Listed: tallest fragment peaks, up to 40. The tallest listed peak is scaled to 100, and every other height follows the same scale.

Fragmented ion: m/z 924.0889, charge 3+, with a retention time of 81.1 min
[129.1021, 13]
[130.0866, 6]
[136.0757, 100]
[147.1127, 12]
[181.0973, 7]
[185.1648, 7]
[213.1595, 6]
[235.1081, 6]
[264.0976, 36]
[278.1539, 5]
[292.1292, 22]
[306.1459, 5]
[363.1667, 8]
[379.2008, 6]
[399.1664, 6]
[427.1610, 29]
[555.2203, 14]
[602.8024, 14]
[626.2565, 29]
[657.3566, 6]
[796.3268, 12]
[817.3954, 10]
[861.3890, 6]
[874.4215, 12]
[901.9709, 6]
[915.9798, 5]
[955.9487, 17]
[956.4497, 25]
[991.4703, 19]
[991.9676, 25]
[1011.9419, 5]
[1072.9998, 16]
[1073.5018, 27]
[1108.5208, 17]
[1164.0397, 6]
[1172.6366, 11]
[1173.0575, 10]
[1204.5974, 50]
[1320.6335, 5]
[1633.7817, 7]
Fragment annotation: y1+ (147.1127), y2+ (278.1539), y3+ (379.2008), y10+ (1204.5974), y10++ (602.8024), y15+ (1633.7817), y15++ (817.3954), y16++ (874.4215), y17++ (955.9487), y18++ (991.4703), y19++ (1072.9998), y20++ (1108.5208), b2+ (264.0976), b3+ (427.1610), b4+ (555.2203), b5+ (626.2565), y1-H2O+ (129.1021), y1-NH3+ (130.0866), y3-H2O++ (181.0973), y21-NH3++ (1164.0397), a3+ (399.1664), AY internal (235.1081), YQ internal (292.1292), AYA internal (306.1459), YQA internal (363.1667), immonium Y (136.0757), y17++ isotope (956.4497), y18++ isotope (991.9676), y19++ isotope (1073.5018)
Sequence: (carb)-GYYQAYAYNGGSLDPNTRVEETMK - strong, 90%
Formula: C120H176N32O42S | Calculated mass: 2769.2341 Da | Mass error: +3.9 ppm | Cleavages seen: 12 of 23 | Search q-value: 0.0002 | Residues the ladder does not order: G1-Y2, G10-D14, P15-E21

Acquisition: Cleavage enzyme: trypsin. MS2 spectra: HCD, acquired on Orbitrap Exploris 480.